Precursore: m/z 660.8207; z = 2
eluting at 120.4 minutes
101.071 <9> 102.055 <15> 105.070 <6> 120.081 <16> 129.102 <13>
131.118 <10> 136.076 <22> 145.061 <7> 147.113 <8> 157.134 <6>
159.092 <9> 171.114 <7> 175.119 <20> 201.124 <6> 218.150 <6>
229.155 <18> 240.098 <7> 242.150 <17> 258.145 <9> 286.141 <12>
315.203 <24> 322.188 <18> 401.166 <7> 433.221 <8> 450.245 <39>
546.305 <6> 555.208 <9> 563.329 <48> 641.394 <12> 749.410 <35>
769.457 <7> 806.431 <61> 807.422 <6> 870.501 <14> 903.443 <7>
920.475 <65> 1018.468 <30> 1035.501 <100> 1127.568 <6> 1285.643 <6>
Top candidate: DGIDNGWIQFR - 99%
PTMs: none | Matched intensity: 74% | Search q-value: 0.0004 | From protein: Acyl-coenzyme A oxidase (POX1, P13711) | Position in protein: 283-293 | Order not fixed by the main ion series: D1-I3
Assignments:
- y1, 175.119
- y2, 322.188
- y3, 450.245
- y4, 563.329
- y5, 749.410
- y6, 806.431
- y7, 920.475
- y8, 1035.501
- b3, 286.141
- b4, 401.166
- y3-NH3, 433.221
- y4-NH3, 546.305
- y7-NH3, 903.443
- y8-NH3, 1018.468
- b6-NH3, 555.208
- a2, 145.061
- a3, 258.145
- internal GI, 171.114
- internal IQ, 242.150
- imm(Q), 101.071
- imm(F), 120.081
- imm(W), 159.092

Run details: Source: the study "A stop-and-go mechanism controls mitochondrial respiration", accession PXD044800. The biological material was derived from Saccharomyces cerevisiae. The sample: material: mitochondria. Proteins were digested with trypsin. For these measurements the instrument was Orbitrap Exploris 480.